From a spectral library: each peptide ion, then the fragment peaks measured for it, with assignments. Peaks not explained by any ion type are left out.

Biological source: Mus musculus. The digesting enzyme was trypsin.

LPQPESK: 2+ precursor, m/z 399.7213
101.071: 18 Imm-Q | 102.055: 8 Imm-E | 129.102: 100 y1-H2O
130.086: 33 y1-NH3 | 147.113: 48 y1 | 183.149: 12 a2
211.144: 9 b2 | 216.134: 12 y2-H2O | 234.144: 76 y2
314.134: 9 int PES | 334.666: 9 y6-NH3(2+) | 343.179: 71 y6(2+)
390.717: 10 prec-H2O(2+) | 460.240: 86 y4 | 548.267: 22 b5-NH3
570.290: 17 y5-H2O | 588.299: 8 y5 | 685.353: 26 y6
P(correct): 98%

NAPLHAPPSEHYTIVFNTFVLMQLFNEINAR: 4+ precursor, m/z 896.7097
101.071: 6 Imm-Q | 104.053: 12 Imm-M | 110.071: 8 Imm-H
120.081: 100 Imm-F | 136.076: 11 Imm-Y | 175.119: 14 y1
198.087: 5 int NT-H2O | 216.098: 10 int NT | 217.136: 6 int LM-CO
233.165: 14 int LF-CO | 245.132: 5 int LM | 246.155: 9 y2
260.106: 12 int MQ | 261.160: 16 int LF | 262.119: 7 int FN
360.197: 21 y3 | 373.190: 12 int LMQ | 473.283: 20 y4
533.285: 7 b5 | 543.787: 5 y9-H2O(2+) | 602.323: 14 y5
604.320: 23 b6 | 663.997: 20 b18(3+) | 699.337: 11 y6-NH3
708.339: 14 b13(2+) | 716.367: 35 y6 | 755.870: 12 b14-H2O(2+)
764.880: 16 b14(2+) | 814.414: 49 b15(2+) | 846.408: 6 y7-NH3
863.437: 78 y7 | 887.947: 27 b16(2+) | 944.969: 27 b17(2+)
976.519: 39 y8 | 986.489: 52 b18-H2O(2+) | 995.493: 39 b18(2+)
1060.018: 21 b19-H2O(2+) | 1069.029: 27 b19(2+) | 1086.559: 6 y9-H2O
1087.559: 10 y9-NH3 | 1104.580: 36 y9 | 1118.569: 19 b20(2+)
1218.599: 5 y10-NH3 | 1235.618: 24 y10 | 1348.705: 16 y11
P(correct): 99%

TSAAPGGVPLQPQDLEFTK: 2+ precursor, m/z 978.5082
120.081: 3 Imm-F | 129.102: 5 y1-H2O | 147.113: 5 y1
155.082: 8 int PG | 171.077: 12 b2-H2O | 183.148: 4 int PL-CO
189.086: 4 b2 | 211.143: 6 int PL | 212.103: 26 int PGG
226.119: 3 int QP | 230.112: 3 int SAA | 242.113: 40 b3-H2O
248.159: 7 y2 | 260.124: 36 b3 | 303.165: 4 a4
311.171: 47 int PGGV | 313.150: 7 b4-H2O | 331.161: 14 b4
339.203: 20 int PLQ | 341.143: 4 int PQD | 395.230: 8 y3
408.225: 3 int PGGVP | 454.230: 5 int PQDL | 524.262: 8 y4
542.260: 4 b7 | 583.272: 8 int PQDLE | 613.328: 6 a8
623.317: 14 b8-H2O | 637.352: 11 y5 | 641.321: 14 b8
658.346: 9 y11(2+) | 679.341: 6 int PLQPQD | 730.333: 4 int PQDLEF
752.374: 7 y6 | 813.427: 15 y15(2+) | 960.459: 3 y8-NH3
1087.537: 5 y9-H2O | 1088.524: 11 y9-NH3 | 1105.539: 6 y9
1218.625: 4 y10 | 1297.663: 5 y11-H2O | 1298.666: 6 y11-NH3
1315.690: 100 y11 | 1625.857: 19 y15
P(correct): 99%

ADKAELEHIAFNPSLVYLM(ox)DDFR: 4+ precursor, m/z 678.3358
110.072: 23 Imm-H | 120.081: 46 Imm-F | 136.076: 100 Imm-Y
175.119: 26 y1 | 185.092: 8 b4-NH3(2+) | 262.118: 7 int FN
322.187: 70 y2 | 406.685: 12 y6(2+) | 437.215: 18 y3
447.719: 14 b8(2+) | 488.216: 11 y7(2+) | 504.263: 7 b9(2+)
539.779: 24 b10(2+) | 552.239: 23 y4 | 613.314: 26 b11(2+)
635.277: 32 y5-CH4SO | 661.830: 11 b12-NH3(2+) | 670.335: 98 b12(2+)
699.276: 52 y5 | 718.862: 9 b13(2+) | 748.362: 37 y6-CH4SO
753.373: 50 b14-H2O(2+) | 762.376: 24 b14(2+) | 809.920: 12 b15-H2O(2+)
810.413: 17 b15-NH3(2+) | 812.359: 49 y6 | 818.921: 9 b15(2+)
819.424: 15 b15(2+) isotope | 894.437: 9 b8 | 911.426: 53 y7-CH4SO
975.423: 62 y7 | 1007.515: 13 b9 | 1010.492: 23 y8-CH4SO
1074.498: 22 y8 | 1123.572: 9 y9-CH4SO | 1225.627: 12 b11
1339.660: 14 b12
P(correct): 99%

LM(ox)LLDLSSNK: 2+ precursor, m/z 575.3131
129.102: 76 y1-H2O | 130.086: 23 y1-NH3 | 147.113: 32 y1
197.128: 27 b2-CH4SO | 233.132: 16 a2 | 244.126: 8 y2-NH3
261.126: 78 b2 | 261.157: 17 y2 | 310.212: 8 b3-CH4SO
342.201: 16 int LLD | 348.187: 19 y3 | 374.211: 31 b3
435.220: 23 y4 | 543.313: 16 prec-CH4SO(2+) | 548.306: 32 y5
663.330: 43 y6 | 776.416: 55 y7 | 871.488: 8 y8-H2O
889.500: 100 y8
P(correct): 99%